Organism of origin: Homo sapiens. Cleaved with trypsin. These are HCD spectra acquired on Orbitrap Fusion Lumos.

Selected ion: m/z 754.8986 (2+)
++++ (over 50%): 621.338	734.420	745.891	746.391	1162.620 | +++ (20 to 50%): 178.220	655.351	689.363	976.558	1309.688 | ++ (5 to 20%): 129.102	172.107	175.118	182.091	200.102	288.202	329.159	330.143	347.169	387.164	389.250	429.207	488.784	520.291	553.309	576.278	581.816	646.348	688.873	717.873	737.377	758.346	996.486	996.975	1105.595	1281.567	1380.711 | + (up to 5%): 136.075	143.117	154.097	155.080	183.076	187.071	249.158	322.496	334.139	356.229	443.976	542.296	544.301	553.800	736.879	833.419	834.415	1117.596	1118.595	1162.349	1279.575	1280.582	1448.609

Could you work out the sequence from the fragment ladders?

Charge 2+ and m/z 754.8986 put the neutral mass of the precursor at 1507.783 Da.

y ladder (C-terminus first), start = water + proton (19.018):
y1 175.118: +156.100 = R
y2 288.202: +113.084 = L/I
y3 389.250: +101.048 = T
y4 520.291: +131.041 = M
y5 621.338: +101.047 = T
y6 734.420: +113.082 = L/I
y 976.558: +242.138 = possibly E + L/I, or K + N (order not shown)
y 1105.595: +129.037 = E
y 1162.620: +57.025 = G
y 1309.688: +147.068 = F
y 1380.711: +71.023 = A
From the last y ion to the intact peptide (MH+): 128.08 = Q

The b ions, taken from the N-terminus, build up from a proton (1.007):
b2 200.102: +199.095 = possibly A + Q (order not shown)
b3 347.169: +147.067 = F

Putting the steps together: QAFGE<242.138>LTMTLR. This is not a full sequence. Each L may be isoleucine.

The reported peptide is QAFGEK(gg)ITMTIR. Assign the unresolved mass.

The gap of 242.138 is K(gg), calculated 242.138.
Its calculated mass is 1507.782 Da, and the precursor gives 1507.783.

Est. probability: 99%
What each peak is:
172.107 → a2
175.118 → y1
182.091 → b2-H2O
183.076 → b2-NH3
187.071 → GE internal
200.102 → b2
288.202 → y2
329.159 → b3-H2O
330.143 → b3-NH3
334.139 → FGE internal
347.169 → b3
356.229 → K(gg)I internal
387.164 → b4-NH3
389.250 → y3
429.207 → GEK(gg) internal
488.784 → y7++
520.291 → y4
544.301 → y8-H2O++
553.309 → y8++
576.278 → FGEK(gg) internal
581.816 → y9++
621.338 → y5
646.348 → y10-H2O++
655.351 → y10++
734.420 → y6
745.891 → parent-H2O++
746.391 → parent-NH3++
758.346 → b6-NH3
976.558 → y7
1105.595 → y8
1162.620 → y9
1309.688 → y10
1380.711 → y11